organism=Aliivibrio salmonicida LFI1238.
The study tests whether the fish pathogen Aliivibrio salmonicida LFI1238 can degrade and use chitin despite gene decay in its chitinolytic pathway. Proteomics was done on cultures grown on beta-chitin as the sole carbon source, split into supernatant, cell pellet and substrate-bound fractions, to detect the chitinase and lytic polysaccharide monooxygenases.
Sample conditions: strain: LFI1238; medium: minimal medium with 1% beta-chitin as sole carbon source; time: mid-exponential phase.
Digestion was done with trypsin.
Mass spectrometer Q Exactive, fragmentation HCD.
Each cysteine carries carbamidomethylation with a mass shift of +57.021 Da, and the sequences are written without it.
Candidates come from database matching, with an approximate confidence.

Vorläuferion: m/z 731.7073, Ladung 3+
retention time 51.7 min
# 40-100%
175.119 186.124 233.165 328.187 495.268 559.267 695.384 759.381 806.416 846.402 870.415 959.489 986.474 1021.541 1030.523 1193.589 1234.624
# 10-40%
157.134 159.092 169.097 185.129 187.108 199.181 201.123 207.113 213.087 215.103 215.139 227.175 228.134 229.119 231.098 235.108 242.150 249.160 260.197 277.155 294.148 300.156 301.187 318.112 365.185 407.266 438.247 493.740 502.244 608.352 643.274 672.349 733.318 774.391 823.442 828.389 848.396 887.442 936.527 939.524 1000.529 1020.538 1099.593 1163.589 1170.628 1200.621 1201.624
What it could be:
1. GKTEMDALIAYLQSLGHAM(ox)K (secure)
Formula: C95H157N25O30S2; Share of listed intensity explained: 70%; Species: Aliivibrio salmonicida; Order not fixed by the main ion series: G1-K2, T3-A7, M19-K20
Peak labels: internal AL-CO = 157.134; b2-NH3 = 169.097; internal AL = 185.129; b2 = 186.124; internal LI-CO = 199.181; internal SL = 201.123; internal AY-CO = 207.113; internal TE-H2O = 213.087; internal LI = 227.175; internal TE = 231.098; internal AY = 235.108; internal LQ = 242.150; internal YL-CO = 249.160; internal YL = 277.155; y2 = 294.148; internal DAL = 300.156; y3-CH4SO = 301.187; internal MDA = 318.112; y3 = 365.185; y4-CH4SO = 438.247; y5-CH4SO = 495.268; y4 = 502.244; y5 = 559.267; y6-CH4SO = 608.352; y6 = 672.349; y7-CH4SO = 695.384; b7 = 733.318; y7 = 759.381; y8-CH4SO = 823.442; b8-H2O = 828.389; b8 = 846.402; y8-NH3 = 870.415; y8 = 887.442; y9-CH4SO = 936.527; b9 = 959.489; y9 = 1000.529; b10 = 1030.523; y10-CH4SO = 1099.593; y10 = 1163.589; y11-CH4SO = 1170.628; b11 = 1193.589; y11 = 1234.624